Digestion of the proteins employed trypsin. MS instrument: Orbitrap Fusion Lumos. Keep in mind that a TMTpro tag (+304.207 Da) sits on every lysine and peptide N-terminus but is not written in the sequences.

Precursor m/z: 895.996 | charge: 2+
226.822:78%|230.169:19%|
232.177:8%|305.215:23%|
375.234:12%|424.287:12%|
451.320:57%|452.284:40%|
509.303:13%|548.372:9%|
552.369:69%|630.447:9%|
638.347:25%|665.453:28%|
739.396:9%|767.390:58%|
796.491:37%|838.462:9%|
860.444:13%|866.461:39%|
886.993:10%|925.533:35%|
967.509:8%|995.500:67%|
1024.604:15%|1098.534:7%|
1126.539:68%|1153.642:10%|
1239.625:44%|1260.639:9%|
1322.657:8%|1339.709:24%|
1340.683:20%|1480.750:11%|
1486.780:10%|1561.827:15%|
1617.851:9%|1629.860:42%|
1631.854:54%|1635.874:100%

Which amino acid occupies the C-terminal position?
K, lysine.

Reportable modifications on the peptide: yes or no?
No.

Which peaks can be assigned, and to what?
451.32	y1+
552.37	y2+
665.45	y3+
796.49	y4+
925.53	y5+
1024.60	y6+
1153.64	y7+
1339.71	y9+
452.28	b1+
509.30	b2+
638.35	b3+
767.39	b4+
866.46	b5+
995.50	b6+
1126.54	b7+
1239.63	b8+
1340.68	b9+
1322.66	b9-H2O+
424.29	a1+
739.40	a4+
838.46	a5+
967.51	a6+
886.99	prec-H2O++
305.22	whole tag

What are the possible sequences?
  FGEEVEMITK | 99%
Likely co-fragmented peptide: IIVVSDEVAADTVR [z=2] - y3+ 375.23, b3+ 630.45, y8+ 860.44, y12+ 1260.64